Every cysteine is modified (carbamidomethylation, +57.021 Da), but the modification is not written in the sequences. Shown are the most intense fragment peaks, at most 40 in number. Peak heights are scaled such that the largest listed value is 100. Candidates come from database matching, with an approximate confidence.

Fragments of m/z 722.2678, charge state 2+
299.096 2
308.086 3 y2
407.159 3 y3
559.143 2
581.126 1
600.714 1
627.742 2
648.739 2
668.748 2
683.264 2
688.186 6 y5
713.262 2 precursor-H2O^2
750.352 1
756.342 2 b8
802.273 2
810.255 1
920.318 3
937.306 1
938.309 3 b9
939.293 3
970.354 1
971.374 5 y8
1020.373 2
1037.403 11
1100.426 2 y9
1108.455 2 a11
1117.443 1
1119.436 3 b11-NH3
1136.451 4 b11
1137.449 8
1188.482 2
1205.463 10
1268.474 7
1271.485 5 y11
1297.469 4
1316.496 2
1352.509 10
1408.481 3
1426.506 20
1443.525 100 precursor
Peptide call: GDGNEGLIEVVCE and an iron(III) ion in place of three protons (+52.911 Da), position not fixed by the fragments
Match confidence: probable
Not ruled out: none in contention
Protein match: O-methyltransferase (PDIGIT_LOCUS7269, A0A9W4UE31); Protein positions: 395-407; Protein's organism: Periconia digitata; Observed mass: 1442.521 Da

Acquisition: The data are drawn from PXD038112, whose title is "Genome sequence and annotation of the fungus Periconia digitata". Sample: Periconia digitata. The sample: strain: Y3 (CNCM I-4278); material: mycelium. Proteins were subjected to digestion with trypsin. Acquired on timsTOF Pro.